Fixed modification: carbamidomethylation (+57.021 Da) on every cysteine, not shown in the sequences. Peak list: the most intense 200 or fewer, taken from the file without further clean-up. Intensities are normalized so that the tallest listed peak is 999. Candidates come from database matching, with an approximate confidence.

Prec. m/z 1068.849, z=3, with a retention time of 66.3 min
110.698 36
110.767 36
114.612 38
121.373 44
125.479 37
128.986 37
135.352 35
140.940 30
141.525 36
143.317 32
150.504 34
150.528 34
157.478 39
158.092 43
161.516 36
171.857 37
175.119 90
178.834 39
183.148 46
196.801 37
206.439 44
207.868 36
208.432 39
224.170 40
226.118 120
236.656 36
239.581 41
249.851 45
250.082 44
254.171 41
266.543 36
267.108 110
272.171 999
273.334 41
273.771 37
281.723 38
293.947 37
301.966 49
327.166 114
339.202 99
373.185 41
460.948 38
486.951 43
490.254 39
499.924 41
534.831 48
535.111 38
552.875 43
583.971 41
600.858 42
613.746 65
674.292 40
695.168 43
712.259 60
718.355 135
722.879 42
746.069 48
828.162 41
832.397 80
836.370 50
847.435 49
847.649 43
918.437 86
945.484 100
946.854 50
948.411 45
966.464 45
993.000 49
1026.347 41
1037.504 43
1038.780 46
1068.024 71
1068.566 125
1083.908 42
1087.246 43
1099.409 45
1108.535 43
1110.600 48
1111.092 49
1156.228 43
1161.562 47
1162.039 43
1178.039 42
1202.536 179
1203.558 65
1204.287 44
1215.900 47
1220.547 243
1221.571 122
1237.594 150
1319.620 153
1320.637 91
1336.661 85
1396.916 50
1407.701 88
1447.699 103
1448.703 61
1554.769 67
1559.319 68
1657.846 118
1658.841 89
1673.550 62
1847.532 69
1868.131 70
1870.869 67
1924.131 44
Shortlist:
* GSLSTTSHFSSQPQTPIQGTSELNPFSDPR isolated at M+1 (confidence 0.90)
Modified residues: none; Chemical formula: C137H211N39O50; Share of listed intensity explained: 38%
Fragment ions: 158.092 = y1-NH3; 175.119 = y1; 272.171 = y2; 327.166 = b4-H2O; 339.202 = int(PIQ); 718.355 = y6; 832.397 = y7; 918.437 = b9; 945.484 = y8; 1161.562 = y10; 1178.039 = b23-NH3++; 1202.536 = b12-H2O; 1220.547 = b12; 1319.620 = y12; 1447.699 = y13; 1448.703 = y13 isotope; 1657.846 = y15; 1658.841 = y15 isotope

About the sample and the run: Sample from Homo sapiens. Sample conditions: clinical group: histologically normal; time: adult; material: CD8+ T cells; extract: SDS-PAGE gel protein fractionation; method: gel fractionation, LTQ Orbitrap Elite; fraction: 14. Cleaved with trypsin. The peptide ions were fragmented by HCD.